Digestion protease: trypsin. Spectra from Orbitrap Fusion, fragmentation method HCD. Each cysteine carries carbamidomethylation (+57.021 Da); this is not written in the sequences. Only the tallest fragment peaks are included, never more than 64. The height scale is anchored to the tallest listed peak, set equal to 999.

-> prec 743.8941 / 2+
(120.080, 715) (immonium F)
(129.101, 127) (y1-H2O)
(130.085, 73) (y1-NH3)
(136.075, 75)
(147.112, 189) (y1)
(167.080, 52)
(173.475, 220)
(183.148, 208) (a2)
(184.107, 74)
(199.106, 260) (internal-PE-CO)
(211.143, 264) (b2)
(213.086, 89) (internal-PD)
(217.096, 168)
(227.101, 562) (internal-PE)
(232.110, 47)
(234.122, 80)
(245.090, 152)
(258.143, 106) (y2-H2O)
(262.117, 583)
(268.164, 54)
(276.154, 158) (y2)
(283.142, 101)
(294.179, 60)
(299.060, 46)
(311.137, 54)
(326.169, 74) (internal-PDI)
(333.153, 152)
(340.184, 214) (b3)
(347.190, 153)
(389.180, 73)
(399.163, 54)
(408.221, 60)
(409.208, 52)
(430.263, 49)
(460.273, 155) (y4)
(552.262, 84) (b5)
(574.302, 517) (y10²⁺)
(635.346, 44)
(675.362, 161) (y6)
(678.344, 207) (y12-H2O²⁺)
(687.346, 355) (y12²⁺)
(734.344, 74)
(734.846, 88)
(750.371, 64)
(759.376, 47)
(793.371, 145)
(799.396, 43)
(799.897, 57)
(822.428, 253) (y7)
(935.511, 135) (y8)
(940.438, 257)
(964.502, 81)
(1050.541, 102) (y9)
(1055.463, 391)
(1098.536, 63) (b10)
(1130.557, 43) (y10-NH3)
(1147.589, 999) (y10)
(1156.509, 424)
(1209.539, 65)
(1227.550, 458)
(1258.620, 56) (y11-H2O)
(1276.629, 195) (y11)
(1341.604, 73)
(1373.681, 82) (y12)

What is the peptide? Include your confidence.
IPEPDIFTNALEK
Probability: 0.99
Likely also present: FNATDFDSMLAEK (2+), giving 262.12 is b2; 333.15 is b3; 347.19 is y3; 793.37 is y7; 940.44 is y8; 1055.46 is y9; 1156.51 is y10; 1227.55 is y11